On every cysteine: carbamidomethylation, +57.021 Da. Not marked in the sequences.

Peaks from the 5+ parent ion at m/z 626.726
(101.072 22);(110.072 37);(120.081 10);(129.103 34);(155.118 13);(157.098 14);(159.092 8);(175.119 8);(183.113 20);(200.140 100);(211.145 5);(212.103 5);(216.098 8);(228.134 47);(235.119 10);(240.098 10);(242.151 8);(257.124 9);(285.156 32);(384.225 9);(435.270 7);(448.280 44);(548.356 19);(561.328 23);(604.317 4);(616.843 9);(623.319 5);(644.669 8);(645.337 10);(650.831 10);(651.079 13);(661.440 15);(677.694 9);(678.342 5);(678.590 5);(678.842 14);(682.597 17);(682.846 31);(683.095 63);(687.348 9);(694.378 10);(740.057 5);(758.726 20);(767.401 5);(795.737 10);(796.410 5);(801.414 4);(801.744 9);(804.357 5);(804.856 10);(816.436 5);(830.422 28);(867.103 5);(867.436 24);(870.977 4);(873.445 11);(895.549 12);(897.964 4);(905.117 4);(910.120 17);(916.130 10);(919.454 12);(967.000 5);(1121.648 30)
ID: NLGVQQSQGWVHYMIHEPEPHILLFR via the M+1 peak, 0.90
Modified residues: none
Molecular formula: C144H214N40O37S
Calculated monoisotopic mass: 3127.5814 Da
Matched intensity: 62%
Backbone bonds with an ion: 17 of 25
Species: Homo sapiens
Precursor neutral mass: 3128.594 Da (M+1 peak)
Fragment assignments:
- Imm-Q, 101.072
- Imm-H, 110.072
- Imm-F, 120.081
- internal GV-CO, 129.103
- internal GV, 157.098
- Imm-W, 159.092
- y1, 175.119
- a2, 200.140
- internal QS, 216.098
- b2, 228.134
- internal PH, 235.119
- internal QQ, 257.124
- b3, 285.156
- b4, 384.225
- y3, 435.270
- y7^2, 448.280
- y4, 548.356
- y9^2, 561.328
- y10-H2O^2, 616.843
- b6-NH3, 623.319
- y15^3, 644.669
- y5, 661.440
- y16^3, 677.694
- y11^2, 694.378
- y18^3, 758.726
- y19^3, 801.414
- y19^3 M+1, 801.744
- y13^2, 816.436
- y20^3, 830.422
- y7, 895.549
- y14^2, 897.964
- y9, 1121.648

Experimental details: The sample was sourced from Homo sapiens. Experimental condition: strain: U2OS; material: cells; method: Q Exactive HF; fraction: F6. The proteins underwent trypsin digestion. The spectra were recorded with HCD fragmentation.